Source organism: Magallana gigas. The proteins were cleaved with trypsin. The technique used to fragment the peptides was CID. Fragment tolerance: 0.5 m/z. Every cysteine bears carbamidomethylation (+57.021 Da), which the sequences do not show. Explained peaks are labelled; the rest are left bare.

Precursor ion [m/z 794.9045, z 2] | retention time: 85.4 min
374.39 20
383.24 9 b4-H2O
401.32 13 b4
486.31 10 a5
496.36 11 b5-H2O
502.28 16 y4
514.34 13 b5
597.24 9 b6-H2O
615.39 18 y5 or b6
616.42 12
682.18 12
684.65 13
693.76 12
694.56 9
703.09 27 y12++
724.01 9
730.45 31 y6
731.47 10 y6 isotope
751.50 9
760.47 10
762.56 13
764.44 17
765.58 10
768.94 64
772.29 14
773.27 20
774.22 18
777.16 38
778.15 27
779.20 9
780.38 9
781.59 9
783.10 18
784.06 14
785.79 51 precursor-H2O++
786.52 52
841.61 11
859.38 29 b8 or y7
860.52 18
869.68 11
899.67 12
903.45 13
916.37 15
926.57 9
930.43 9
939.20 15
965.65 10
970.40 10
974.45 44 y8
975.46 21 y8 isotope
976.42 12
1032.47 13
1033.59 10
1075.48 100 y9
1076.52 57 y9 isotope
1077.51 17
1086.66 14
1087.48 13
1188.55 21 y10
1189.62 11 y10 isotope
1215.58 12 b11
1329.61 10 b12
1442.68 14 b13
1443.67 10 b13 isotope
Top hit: LASEITDEDLQNLK [high, 99%]
Elemental formula: C67H113N17O27; Theoretical neutral mass: 1587.7992 Da; Precursor error: -3.0 ppm; Share of listed intensity explained: 46%; Bonds covered: 9 of 13; Order taken from the database: L1-A2, S3-E4, D7-E8, D9-L10